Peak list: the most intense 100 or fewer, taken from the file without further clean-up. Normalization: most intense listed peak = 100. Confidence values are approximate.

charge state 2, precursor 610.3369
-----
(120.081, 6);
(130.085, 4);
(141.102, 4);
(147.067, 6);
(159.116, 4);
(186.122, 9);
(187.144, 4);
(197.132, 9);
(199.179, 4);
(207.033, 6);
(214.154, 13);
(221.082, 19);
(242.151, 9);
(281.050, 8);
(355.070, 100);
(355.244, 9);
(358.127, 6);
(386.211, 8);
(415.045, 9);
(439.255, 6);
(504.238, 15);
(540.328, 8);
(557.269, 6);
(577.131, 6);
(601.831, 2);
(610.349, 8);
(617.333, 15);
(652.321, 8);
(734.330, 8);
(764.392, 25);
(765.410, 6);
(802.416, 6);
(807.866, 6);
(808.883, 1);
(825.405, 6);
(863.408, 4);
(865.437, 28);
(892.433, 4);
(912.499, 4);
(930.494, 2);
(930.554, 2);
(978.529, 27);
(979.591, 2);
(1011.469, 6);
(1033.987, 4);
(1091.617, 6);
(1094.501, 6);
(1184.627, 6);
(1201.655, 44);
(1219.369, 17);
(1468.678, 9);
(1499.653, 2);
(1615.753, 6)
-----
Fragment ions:
y7	865.44
y8	978.53
y6	764.39
y4	504.24
y5	617.33
a2	214.15
b2	242.15
immonium F	120.08
b4-17	439.26
y9	1091.62
y1-17	130.09
precursor-17^2	601.83
Candidates: {"QLLTFINQDK": "very strong, 99%"}
Modifications: none
Calculated mass: 1218.6608 Da
Mass error: -1.3 ppm
Cleavages seen: 6 of 9
Neutral mass: 1218.659 Da

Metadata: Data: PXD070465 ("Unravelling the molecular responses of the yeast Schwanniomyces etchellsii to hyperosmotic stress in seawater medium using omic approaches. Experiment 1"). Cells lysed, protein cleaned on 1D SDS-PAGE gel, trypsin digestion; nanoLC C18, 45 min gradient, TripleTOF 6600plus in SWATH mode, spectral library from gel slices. Experimental condition: organism: Schwanniomyces etchellsii; strain: CECT 11406; material: yeast cells. The sample was digested using trypsin. Mass spectrometer: TripleTOF 6600+.